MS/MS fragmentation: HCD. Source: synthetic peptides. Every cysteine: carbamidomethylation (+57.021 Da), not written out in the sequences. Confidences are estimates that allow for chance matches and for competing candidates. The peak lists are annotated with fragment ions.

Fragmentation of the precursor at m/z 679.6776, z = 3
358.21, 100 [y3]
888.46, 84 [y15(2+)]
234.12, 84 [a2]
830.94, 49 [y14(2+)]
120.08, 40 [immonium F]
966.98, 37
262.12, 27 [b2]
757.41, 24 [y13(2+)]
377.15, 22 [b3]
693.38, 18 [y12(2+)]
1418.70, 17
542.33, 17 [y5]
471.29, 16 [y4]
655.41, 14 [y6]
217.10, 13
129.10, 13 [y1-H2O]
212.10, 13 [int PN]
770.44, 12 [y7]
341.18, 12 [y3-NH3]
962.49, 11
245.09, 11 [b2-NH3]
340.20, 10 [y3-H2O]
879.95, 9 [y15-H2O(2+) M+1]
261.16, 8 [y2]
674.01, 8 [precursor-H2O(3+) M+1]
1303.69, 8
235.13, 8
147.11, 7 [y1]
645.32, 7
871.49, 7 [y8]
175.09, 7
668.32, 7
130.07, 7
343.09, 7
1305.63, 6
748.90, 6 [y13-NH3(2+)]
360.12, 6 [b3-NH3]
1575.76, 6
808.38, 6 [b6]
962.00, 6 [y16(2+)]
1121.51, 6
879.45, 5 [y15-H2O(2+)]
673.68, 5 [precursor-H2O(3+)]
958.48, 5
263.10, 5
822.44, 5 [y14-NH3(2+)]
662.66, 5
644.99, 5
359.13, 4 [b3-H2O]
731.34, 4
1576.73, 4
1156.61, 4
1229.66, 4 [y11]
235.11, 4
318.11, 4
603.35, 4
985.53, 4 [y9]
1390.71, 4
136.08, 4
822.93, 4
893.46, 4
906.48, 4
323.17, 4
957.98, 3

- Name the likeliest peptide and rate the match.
  NFDFQRPFNTDLALPNK [0.99]

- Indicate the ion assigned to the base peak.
  The signal at m/z 358.21 is annotated y3: the last 3 residues (PNK), charge 1+.

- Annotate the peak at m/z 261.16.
  Assignment for m/z 261.16: y2, i.e. the last 2 residues (NK), charge 1+.

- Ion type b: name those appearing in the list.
  b2, b3 and b6.